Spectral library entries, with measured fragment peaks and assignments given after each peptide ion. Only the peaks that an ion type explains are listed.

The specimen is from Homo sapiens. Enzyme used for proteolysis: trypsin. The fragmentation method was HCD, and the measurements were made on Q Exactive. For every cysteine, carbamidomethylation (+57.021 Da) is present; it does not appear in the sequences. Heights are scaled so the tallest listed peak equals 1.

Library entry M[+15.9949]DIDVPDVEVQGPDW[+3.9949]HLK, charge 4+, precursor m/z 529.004
491.1800(1.000) = b4
856.4293(0.941) = y7
213.0869(0.448) = int(PD)
590.2476(0.442) = b5
376.1532(0.424) = b3
441.1975(0.353) = int(PDVE)
263.0694(0.344) = b2
967.4645(0.337) = y8-NH3
799.4081(0.306) = y6
129.1022(0.273) = y1-H2O
201.1232(0.265) = int(DI-CO)
229.1180(0.262) = int(DI)
312.1551(0.259) = b3-CH4SO
101.0713(0.236) = immonium Q
484.2367(0.225) = y8-NH3^2
344.1448(0.219) = int(DID)
147.1126(0.202) = y1
562.2549(0.198) = a5
427.1824(0.194) = b4-CH4SO
187.1078(0.192) = int(DV-CO)
102.0553(0.169) = immonium E
397.2556(0.163) = y3
483.7419(0.156) = y8-H2O^2
540.2658(0.154) = int(PDVEV)
587.3284(0.148) = y4
215.1029(0.145) = int(DV)
260.1966(0.141) = y2
400.2084(0.141) = y6^2
428.7197(0.132) = y7^2
1083.5542(0.121) = y9
984.4855(0.113) = y8
130.0860(0.107) = y1-NH3
526.2487(0.105) = b5-CH4SO
802.3267(0.102) = b7
228.1343(0.102) = int(VQ)
702.3522(0.096) = y5
838.4196(0.091) = y7-H2O
443.2119(0.088) = int(DIDV)
185.0924(0.087) = int(PD-CO)
110.0715(0.082) = immonium H
542.2820(0.076) = y9^2
348.1587(0.075) = a3
966.4765(0.074) = y8-H2O
570.3022(0.071) = y4-NH3
1212.5964(0.068) = y10
473.1689(0.068) = b4-H2O
597.7986(0.067) = y10-H2O^2
Match confidence: 90%

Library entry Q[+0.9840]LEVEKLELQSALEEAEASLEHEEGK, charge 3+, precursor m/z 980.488
999.4720(1.000) = y9
928.4359(0.954) = y8
1199.5531(0.816) = y11
243.1340(0.814) = b2
1128.5146(0.812) = y10
215.1391(0.780) = a2
372.1763(0.766) = b3
599.2785(0.703) = y5
1328.5967(0.610) = y12
1457.6384(0.579) = y13
728.3198(0.444) = y6
640.8396(0.424) = b11-H2O^2
204.1344(0.391) = y2
970.5101(0.358) = b8
354.1657(0.353) = b3-H2O
676.3583(0.343) = b12-H2O^2
225.1234(0.320) = b2-H2O
1083.5929(0.311) = b9
129.1023(0.301) = y1-H2O
102.0553(0.298) = a1
462.2195(0.294) = y4
841.4022(0.294) = y7
1369.7225(0.292) = b12
259.0926(0.256) = int(EE)
841.4697(0.252) = b7
1570.7227(0.244) = y14
952.4982(0.240) = b8-H2O
649.8450(0.218) = b11^2
471.2448(0.215) = b4
453.2343(0.201) = b4-H2O
1211.6533(0.195) = b10
201.0871(0.192) = int(EA)
333.1767(0.192) = y3
242.1499(0.176) = int(LQ)
823.4576(0.175) = b7-H2O
685.3636(0.174) = b12^2
330.1295(0.157) = int(EEA)
1310.5854(0.157) = y12-H2O
229.1183(0.156) = int(EV)
101.0713(0.150) = immonium Q
582.2757(0.146) = b5-H2O
1439.6268(0.145) = y13-H2O
785.8633(0.139) = y14^2
1170.5809(0.139) = y21^2
606.3293(0.136) = b10^2
974.4811(0.131) = precursor-H2O^3
500.2383(0.130) = y9^2
315.1660(0.130) = y3-H2O
664.8010(0.129) = y12^2
1351.7130(0.127) = b12-H2O
1235.1030(0.124) = y22^2
1065.5836(0.123) = b9-H2O
401.2031(0.122) = int(SALE)
312.1190(0.117) = int(EEA-H2O)
1106.5332(0.112) = y20^2
1482.8054(0.109) = b13
728.3842(0.107) = b6
Match confidence: 99%